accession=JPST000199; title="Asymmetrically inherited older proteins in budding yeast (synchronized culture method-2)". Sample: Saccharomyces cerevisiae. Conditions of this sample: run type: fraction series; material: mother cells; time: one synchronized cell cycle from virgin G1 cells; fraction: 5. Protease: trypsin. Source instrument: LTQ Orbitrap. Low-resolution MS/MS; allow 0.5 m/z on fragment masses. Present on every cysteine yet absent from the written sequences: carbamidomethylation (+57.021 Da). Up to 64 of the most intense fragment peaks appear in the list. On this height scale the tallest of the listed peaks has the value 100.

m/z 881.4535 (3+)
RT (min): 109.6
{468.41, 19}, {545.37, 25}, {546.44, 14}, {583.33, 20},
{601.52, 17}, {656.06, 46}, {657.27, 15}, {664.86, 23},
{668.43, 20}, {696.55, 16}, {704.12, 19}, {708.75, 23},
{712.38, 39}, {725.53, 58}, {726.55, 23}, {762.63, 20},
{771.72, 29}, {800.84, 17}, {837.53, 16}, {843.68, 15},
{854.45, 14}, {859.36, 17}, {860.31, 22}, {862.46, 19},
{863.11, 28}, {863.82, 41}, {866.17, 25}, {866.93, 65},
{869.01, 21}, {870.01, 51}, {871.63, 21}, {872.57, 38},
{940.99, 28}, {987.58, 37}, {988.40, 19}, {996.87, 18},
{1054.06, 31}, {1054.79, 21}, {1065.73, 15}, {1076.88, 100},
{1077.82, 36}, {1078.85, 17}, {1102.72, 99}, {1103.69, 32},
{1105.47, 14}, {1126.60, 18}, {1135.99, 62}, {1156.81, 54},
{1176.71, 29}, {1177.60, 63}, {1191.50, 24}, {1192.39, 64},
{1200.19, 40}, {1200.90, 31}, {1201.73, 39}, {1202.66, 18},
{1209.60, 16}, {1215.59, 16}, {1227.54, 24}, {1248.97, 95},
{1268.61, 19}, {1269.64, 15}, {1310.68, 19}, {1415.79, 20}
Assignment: NEEYNLLHTITLVDDFGSIHALK
Chance of being right: 0.99
Modified residues: none
Molecular formula: C119H184N30O38
Mass error: -0.0 ppm
Bonds covered: 16 of 22
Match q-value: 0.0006
Observed mass: 2641.339 Da
Order taken from the database: N5-I10, S18-I19
Assigned peaks:
| m/z | ion |
|---|---|
| 468.41 | y4 |
| 668.43 | y6 |
| 725.53 | y7 |
| 872.57 | y8 |
| 987.58 | y9 |
| 1102.72 | y10 |
| 1201.73 | y11 |
| 601.52 | y11²⁺ |
| 1415.79 | y13 |
| 708.75 | y13²⁺ |
| 1054.06 | y19²⁺ |
| 1135.99 | y20²⁺ |
| 1200.19 | y21²⁺ |
| 800.84 | y21³⁺ |
| 843.68 | y22³⁺ |
| 1227.54 | b10 |
| 664.86 | b11²⁺ |
| 1156.81 | b20²⁺ |
| 1192.39 | b21²⁺ |
| 1248.97 | b22²⁺ |
| 1209.60 | b10-H2O |
| 1310.68 | b11-H2O |
| 656.06 | b11-H2O²⁺ |
| 726.55 | y7 isotope |
| 988.40 | y9 isotope |
| 1103.69 | y10 isotope |
| 1202.66 | y11 isotope |